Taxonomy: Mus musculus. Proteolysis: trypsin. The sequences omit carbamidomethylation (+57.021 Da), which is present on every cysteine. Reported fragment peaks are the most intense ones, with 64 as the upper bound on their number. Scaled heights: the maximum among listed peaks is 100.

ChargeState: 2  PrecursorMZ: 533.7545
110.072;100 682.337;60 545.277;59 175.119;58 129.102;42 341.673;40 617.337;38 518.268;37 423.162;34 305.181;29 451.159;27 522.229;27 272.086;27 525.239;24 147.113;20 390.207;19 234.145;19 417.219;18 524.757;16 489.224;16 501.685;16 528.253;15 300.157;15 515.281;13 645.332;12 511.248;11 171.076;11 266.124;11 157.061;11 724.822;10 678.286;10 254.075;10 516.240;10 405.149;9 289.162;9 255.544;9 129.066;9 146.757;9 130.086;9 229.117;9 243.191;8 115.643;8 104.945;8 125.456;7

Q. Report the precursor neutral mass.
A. Computed: 1065.494 Da. Method: (m/z − 1.00728) × 2.

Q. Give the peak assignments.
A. 175.119 (y1) | 289.162 (y2) | 417.219 (y3) | 545.277 (y4) | 682.337 (y5) | 341.673 (y5++) | 157.061 (b1) | 272.086 (b2) | 522.229 (b4) | 528.253 (y4-NH3) | 254.075 (b2-H2O) | 129.066 (a1) | 525.239 (precursor-NH3++) | 229.117 (int. DL) | 266.124 (int. HQ) | 110.072 (immonium H)

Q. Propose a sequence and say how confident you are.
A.
#1 [Formyl]-QDLHQQNR (prob. 85%)

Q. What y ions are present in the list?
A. y1, y2, y3, y4 and y5.

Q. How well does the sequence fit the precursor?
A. -0.7 ppm, based on a calculated m/z of 533.7549.

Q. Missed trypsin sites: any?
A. Missed cleavages: none.

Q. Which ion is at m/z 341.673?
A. m/z 341.673 represents y5++, namely the last 5 residues (HQQNR), charge 2+.